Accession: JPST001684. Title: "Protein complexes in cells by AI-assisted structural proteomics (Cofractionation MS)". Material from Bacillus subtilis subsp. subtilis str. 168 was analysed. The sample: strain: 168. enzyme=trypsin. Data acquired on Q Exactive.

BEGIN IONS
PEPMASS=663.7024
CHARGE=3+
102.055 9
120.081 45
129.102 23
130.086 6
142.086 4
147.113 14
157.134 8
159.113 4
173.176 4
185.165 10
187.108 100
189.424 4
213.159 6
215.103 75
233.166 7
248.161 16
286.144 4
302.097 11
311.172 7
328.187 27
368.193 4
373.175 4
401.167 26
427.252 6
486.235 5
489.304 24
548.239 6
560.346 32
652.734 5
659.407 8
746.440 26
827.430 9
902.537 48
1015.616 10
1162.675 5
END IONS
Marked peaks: {"120.081": "Imm-F", "129.102": "y1-H2O", "130.086": "y1-NH3", "147.113": "y1", "185.165": "VI-CO internal", "187.108": "a2", "213.159": "VI internal", "215.103": "b2", "248.161": "y2", "302.097": "DAD internal", "328.187": "b3", "401.167": "VDAD internal", "427.252": "b4", "489.304": "y5", "560.346": "y6", "659.407": "y7", "746.440": "y8", "902.537": "y10", "1015.616": "y11", "1162.675": "y12"}
Proposed sequence: DVIVDADVFIGVSVAGALTK
Estimated confidence: confident, 99%
PTMs: none | Monoisotopic mass: 1988.0830 Da | Precursor mass error: +1.2 ppm | Intensity explained: 86% | Backbone bonds with an ion: 12 of 19 | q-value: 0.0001 | Source protein: Bifunctional malic/malolactic enzyme (ytsJ, O34962) | Location: 250-269 | Protein's organism: Bacillus subtilis | Observed mass: 1988.085 Da